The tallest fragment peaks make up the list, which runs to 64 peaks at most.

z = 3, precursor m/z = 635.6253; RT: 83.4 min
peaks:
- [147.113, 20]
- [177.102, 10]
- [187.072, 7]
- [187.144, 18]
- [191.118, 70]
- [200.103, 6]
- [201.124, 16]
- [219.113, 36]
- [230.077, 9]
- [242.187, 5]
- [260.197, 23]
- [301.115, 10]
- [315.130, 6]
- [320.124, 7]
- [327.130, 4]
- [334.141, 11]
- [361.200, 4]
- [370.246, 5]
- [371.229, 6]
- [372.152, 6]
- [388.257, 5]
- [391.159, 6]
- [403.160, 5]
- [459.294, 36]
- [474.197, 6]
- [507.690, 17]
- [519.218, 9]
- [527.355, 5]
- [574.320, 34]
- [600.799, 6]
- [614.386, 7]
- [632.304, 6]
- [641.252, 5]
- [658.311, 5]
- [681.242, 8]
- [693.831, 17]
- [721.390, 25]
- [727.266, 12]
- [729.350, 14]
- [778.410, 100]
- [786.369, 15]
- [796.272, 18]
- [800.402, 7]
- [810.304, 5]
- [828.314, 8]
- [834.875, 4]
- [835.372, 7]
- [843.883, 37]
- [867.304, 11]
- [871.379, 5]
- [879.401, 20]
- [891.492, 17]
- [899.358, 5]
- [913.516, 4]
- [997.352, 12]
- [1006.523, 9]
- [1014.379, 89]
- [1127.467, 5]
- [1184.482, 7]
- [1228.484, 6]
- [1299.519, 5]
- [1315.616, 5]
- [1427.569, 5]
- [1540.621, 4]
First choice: FADNAADTADIGFDAQLK with a sodium ion in place of a proton (+21.982 Da); the site is not settled (0.90)
Source protein: Flagellin (hag, P02968)
Protein positions: 202-219
Taxon: Bacillus subtilis
Fragment assignments:
m/z 147.113: y(1)
m/z 187.072: int AD
m/z 191.118: a(2)
m/z 200.103: int AQ
m/z 219.113: b(2)
m/z 230.077: int DN
m/z 242.187: y(2)-H2O
m/z 260.197: y(2)
m/z 301.115: int ADN
m/z 315.130: int DAQ
m/z 320.124: int GFD
m/z 334.141: b(3)
m/z 361.200: y(6)^2+
m/z 370.246: y(3)-H2O
m/z 371.229: y(3)-NH3
m/z 372.152: int ADNA
m/z 388.257: y(3)
m/z 391.159: int GFDA
m/z 459.294: y(4)
m/z 519.218: b(5)
m/z 574.320: y(5)
m/z 658.311: y(12)^2+
m/z 693.831: y(13)^2+
m/z 721.390: y(6)
m/z 727.266: b(7)
m/z 729.350: y(14)^2+
m/z 778.410: y(7)
m/z 786.369: y(15)^2+
m/z 810.304: b(8)-H2O
m/z 828.314: b(8)
m/z 834.875: y(16)-H2O^2+
m/z 835.372: y(16)-NH3^2+
m/z 843.883: y(16)^2+
m/z 879.401: y(17)^2+
m/z 891.492: y(8)
m/z 899.358: b(9)
m/z 997.352: b(10)-NH3
m/z 1006.523: y(9)
m/z 1014.379: b(10)
m/z 1127.467: b(11)
m/z 1184.482: b(12)
m/z 1315.616: y(12)

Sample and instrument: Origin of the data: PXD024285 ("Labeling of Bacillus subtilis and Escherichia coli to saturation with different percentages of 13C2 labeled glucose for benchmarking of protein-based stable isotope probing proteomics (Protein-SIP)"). Organisms in this study: Escherichia coli and Bacillus subtilis subsp. subtilis 6051-HGW. Conditions of this sample: strain: ATCC 6051; material: cells; medium: Bacillus minimal medium with glucose; treatment: glucose-2-13C labeling; dose: 0% 13C2 glucose (natural abundance). Proteolytic enzyme: trypsin. Which instrument and fragmentation? Q Exactive Plus and HCD.